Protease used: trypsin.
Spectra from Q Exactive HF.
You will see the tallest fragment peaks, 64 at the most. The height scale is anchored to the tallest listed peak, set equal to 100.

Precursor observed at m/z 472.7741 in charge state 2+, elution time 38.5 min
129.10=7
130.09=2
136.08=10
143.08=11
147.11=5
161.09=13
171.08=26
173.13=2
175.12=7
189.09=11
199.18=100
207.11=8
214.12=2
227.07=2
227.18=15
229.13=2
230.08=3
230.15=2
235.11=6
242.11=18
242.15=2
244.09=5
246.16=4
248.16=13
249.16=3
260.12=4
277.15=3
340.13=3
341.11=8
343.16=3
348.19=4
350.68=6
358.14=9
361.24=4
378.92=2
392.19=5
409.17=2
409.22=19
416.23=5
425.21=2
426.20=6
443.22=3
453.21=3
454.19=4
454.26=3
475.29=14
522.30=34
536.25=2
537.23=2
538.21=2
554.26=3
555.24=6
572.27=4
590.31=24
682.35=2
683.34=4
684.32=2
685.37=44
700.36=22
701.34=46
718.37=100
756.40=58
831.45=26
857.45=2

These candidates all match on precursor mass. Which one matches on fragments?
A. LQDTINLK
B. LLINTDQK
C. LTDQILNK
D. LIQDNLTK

Answer: D
Tally of matched b and y ions: 4 for A, 5 for B, 3 for C and 9 for D.

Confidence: very high, 99%
Annotated peaks: {"147.11": "y1 +K", "248.16": "y2 +T", "361.24": "y3 +L", "475.29": "y4 +N", "590.31": "y5 +D", "718.37": "y6 +Q", "831.45": "y7 +I", "416.23": "y7²⁺", "227.18": "b2 +LI", "129.10": "y1-H2O", "130.09": "y1-NH3", "230.15": "y2-H2O", "700.36": "y6-H2O", "701.34": "y6-NH3", "350.68": "y6-H2O²⁺", "199.18": "a2", "230.08": "int(DN)", "242.15": "int(IQ)", "244.09": "int(QD)", "343.16": "int(DNL)", "358.14": "int(QDN)"}
Likely also present: STAYLYAR (2+, m/z 472.75): y1 175.12, b2 189.09, y2 246.16, b3 260.12, y3 409.22, y4 522.30, y5 685.37, y6 756.40, y7 857.45